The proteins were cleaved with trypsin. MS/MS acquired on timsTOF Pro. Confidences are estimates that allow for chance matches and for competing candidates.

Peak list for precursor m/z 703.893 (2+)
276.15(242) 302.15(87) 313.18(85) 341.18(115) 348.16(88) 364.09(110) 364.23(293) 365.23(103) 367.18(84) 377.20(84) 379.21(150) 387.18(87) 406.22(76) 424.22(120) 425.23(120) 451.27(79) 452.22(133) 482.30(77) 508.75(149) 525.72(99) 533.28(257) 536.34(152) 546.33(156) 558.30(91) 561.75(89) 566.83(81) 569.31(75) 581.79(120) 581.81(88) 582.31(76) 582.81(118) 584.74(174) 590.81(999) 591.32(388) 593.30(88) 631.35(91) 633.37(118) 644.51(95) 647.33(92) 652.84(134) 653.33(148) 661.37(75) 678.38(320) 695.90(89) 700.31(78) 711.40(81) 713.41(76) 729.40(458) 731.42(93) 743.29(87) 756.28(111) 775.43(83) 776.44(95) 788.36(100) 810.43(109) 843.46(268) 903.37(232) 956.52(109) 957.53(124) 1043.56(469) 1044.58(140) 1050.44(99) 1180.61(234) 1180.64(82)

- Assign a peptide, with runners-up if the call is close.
  LIHSLNPVKEEK [very high, 99%]

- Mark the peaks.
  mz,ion
590.81,y10++
1043.56,y9
729.40,y6
678.38,b6
364.23,b3
843.46,y7
533.28,y4
276.15,y2
546.33,b5-H2O
379.21,b7-H2O++
452.22,int HSLN
957.53,y8 isotope
956.52,y8
581.81,y10-H2O++
387.18,y3-H2O
775.43,b7
1180.64,y10
711.40,y6-H2O
451.27,b4
582.31,y10-NH3++
661.37,b6-NH3

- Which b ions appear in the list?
  b3, b4, b6 and b7.

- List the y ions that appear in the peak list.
  y2, y4, y6, y7, y8, y9 and y10.

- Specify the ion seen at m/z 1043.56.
  The ion observed at m/z 1043.56 is y9. It represents the last 9 residues (SLNPVKEEK), charge 1+.